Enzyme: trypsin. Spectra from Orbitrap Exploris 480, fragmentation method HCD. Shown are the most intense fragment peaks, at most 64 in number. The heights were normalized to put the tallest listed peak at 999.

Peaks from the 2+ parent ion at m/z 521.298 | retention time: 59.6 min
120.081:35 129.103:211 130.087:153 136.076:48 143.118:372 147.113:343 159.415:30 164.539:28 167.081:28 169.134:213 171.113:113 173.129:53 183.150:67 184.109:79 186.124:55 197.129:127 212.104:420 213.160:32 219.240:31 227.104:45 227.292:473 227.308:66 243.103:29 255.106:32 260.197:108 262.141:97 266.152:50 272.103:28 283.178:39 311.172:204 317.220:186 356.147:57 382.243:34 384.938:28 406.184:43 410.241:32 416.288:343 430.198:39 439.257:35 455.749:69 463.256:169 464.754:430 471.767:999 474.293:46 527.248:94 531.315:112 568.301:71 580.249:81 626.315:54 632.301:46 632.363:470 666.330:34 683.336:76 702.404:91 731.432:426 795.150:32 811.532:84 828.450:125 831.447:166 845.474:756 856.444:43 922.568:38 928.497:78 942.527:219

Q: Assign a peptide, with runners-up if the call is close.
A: VPNVTDVGLK (confidence 99%)

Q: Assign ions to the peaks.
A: 471.767 -> y9^2 | 845.474 -> y8 | 632.363 -> y6 | 731.432 -> y7 | 212.104 -> internal PN | 143.118 -> internal GL-28 | 147.113 -> y1 | 416.288 -> y4 | 942.527 -> y9 | 169.134 -> a2 | 129.103 -> y1-18 | 311.172 -> b3 | 317.220 -> y3 | 463.256 -> y9-17^2 | 130.087 -> y1-17 | 197.129 -> b2 | 828.450 -> y8-17 | 171.113 -> internal GL | 531.315 -> y5 | 260.197 -> y2 | 527.248 -> internal PNVTD | 184.109 -> internal PN-28 | 626.315 -> b6 | 430.198 -> internal NVTD | 283.178 -> a3 | 382.243 -> a4 | 410.241 -> b4

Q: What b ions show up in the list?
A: b2, b3, b4 and b6.

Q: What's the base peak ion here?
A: m/z 471.767 corresponds to y9^2, i.e. the last 9 residues (PNVTDVGLK), charge 2+.

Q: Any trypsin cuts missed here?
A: None present.

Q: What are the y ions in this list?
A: y1, y2, y3, y4, y5, y6, y7, y8 and y9.